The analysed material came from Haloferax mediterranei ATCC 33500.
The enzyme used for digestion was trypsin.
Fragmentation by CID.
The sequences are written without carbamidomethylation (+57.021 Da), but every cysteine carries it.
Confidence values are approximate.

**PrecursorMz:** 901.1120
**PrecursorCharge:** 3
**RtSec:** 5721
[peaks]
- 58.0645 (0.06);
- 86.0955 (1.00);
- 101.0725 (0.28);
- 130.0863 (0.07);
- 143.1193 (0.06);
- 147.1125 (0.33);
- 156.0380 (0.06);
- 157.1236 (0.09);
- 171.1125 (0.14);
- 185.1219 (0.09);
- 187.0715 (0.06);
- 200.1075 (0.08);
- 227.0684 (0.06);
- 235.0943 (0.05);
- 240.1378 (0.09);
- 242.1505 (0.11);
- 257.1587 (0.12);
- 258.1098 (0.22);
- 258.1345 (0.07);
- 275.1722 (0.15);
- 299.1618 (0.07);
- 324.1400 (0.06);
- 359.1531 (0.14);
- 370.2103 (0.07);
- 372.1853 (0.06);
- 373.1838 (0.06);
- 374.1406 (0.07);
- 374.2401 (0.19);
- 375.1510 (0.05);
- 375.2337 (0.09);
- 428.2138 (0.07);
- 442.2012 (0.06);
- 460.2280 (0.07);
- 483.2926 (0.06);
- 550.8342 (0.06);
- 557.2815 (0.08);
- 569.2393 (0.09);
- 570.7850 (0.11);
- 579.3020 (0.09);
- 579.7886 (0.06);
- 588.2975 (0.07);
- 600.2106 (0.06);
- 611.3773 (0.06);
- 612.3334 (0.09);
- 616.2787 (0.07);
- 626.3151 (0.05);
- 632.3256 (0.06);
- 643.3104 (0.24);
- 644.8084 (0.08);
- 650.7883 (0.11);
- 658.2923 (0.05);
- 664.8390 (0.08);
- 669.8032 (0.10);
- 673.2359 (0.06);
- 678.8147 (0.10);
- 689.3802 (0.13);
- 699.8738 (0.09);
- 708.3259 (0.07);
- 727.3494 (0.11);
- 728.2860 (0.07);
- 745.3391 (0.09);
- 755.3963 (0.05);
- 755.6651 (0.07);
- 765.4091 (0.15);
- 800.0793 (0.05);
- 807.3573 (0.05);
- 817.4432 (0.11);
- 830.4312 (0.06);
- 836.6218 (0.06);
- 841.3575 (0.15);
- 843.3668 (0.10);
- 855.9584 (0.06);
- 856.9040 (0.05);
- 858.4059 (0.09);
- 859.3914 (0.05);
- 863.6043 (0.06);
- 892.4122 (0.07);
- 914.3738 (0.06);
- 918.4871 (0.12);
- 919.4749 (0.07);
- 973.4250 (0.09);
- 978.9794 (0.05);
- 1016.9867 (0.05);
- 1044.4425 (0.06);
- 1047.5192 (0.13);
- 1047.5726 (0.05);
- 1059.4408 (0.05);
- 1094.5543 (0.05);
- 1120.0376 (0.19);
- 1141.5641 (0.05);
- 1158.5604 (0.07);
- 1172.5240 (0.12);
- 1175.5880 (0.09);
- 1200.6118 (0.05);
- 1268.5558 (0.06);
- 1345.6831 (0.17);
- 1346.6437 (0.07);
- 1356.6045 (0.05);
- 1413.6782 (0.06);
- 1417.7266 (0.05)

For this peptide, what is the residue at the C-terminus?
Lysine (K)

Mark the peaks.
147.11 y1
275.17 y2
374.24 y3
689.38 y6
817.44 y7
918.49 y8
1047.52 y9
1175.59 y10
588.30 y10^2
1345.68 y12
765.41 y14^2
616.28 b5
858.41 b7
973.43 b8
1172.52 b10
1413.68 b13
130.09 y1-NH3
257.16 y2-H2O
1158.56 y10-NH3
579.30 y10-H2O^2
579.79 y10-NH3^2
664.84 y12-NH3^2
699.87 y13-H2O^2
855.96 y16-H2O^2
728.29 b6-NH3
242.15 int(IAG)
359.15 int(QET)
370.21 int(QIAG)
428.21 int(LDAQ)
86.10 immonium L/I

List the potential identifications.
1. MNQIEELDAQIAGLQETQDSLVQK	99%

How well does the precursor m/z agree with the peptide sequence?
The error is -5.0 ppm relative to the theoretical m/z of 901.1165.

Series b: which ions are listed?
b5, b7, b8, b10 and b13.

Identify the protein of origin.
Phage-shock protein (pspA, I3R7X6), residues 98 to 121.